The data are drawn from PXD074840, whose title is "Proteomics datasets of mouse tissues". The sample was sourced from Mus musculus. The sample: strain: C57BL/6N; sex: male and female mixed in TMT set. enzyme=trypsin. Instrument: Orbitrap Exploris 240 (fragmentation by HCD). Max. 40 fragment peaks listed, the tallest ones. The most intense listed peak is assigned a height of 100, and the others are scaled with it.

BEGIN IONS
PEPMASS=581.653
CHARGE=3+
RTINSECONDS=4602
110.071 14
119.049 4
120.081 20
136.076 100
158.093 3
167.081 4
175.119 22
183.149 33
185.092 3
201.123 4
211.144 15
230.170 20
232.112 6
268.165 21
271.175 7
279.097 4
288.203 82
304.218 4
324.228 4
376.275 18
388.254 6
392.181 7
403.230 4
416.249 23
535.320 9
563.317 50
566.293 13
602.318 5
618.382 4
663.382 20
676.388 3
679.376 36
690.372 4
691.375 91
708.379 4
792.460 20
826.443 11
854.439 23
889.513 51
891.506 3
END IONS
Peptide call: (+229.16)-WFQYPIIYDIR [secure]
Explained intensity: 88%
Measured neutral mass: 1741.937 Da
Peptide ends: one end was not made by the enzyme
Peak labels: {"175.119": "y1", "288.203": "y2", "403.230": "y3", "566.293": "y4", "679.376": "y5", "792.460": "y6", "889.513": "y7", "416.249": "b1", "563.317": "b2", "691.375": "b3", "854.439": "b4", "158.093": "y1-NH3", "271.175": "y2-NH3", "388.254": "a1", "535.320": "a2", "663.382": "a3", "826.443": "a4", "183.149": "internal PI-CO", "211.144": "internal PI", "279.097": "internal YD", "324.228": "internal PII", "392.181": "internal IYD", "602.318": "internal PIIYD", "120.081": "Imm-F", "136.076": "Imm-Y", "230.170": "whole tag"}